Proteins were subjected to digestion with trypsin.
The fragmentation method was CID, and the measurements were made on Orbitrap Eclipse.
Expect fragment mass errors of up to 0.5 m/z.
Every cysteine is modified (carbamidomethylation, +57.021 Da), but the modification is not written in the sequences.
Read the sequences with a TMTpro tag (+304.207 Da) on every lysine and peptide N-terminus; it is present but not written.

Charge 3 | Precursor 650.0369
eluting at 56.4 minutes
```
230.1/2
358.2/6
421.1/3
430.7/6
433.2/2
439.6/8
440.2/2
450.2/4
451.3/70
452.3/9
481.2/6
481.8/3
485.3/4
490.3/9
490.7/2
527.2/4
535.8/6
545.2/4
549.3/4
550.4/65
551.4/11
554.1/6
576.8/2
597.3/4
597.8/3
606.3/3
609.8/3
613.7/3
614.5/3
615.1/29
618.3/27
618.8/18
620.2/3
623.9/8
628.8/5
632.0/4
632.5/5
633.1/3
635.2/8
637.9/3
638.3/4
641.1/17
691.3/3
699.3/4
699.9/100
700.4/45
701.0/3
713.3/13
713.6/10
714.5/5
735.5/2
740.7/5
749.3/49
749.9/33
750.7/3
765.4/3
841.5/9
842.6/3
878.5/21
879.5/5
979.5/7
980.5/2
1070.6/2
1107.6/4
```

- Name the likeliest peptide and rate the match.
  QSGSTITQQYVK
Est. probability: 0.99
Alternatives: none

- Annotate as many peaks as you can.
  451.3 -> y1 | 550.4 -> y2 | 713.3 -> y3 | 841.5 -> y4 | 485.3 -> y5++ | 1070.6 -> y6 | 535.8 -> y6++ | 765.4 -> b5 | 878.5 -> b6 | 979.5 -> b7 | 490.3 -> b7++ | 1107.6 -> b8 | 618.3 -> b9++ | 699.9 -> b10++ | 749.3 -> b11++ | 549.3 -> a3 | 452.3 -> y1 iso1 | 551.4 -> y2 iso1 | 842.6 -> y4 iso1 | 879.5 -> b6 iso1 | 980.5 -> b7 iso1

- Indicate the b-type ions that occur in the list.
  b5, b6, b7, b8, b9, b10 and b11.

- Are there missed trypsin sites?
  Missed sites: 0.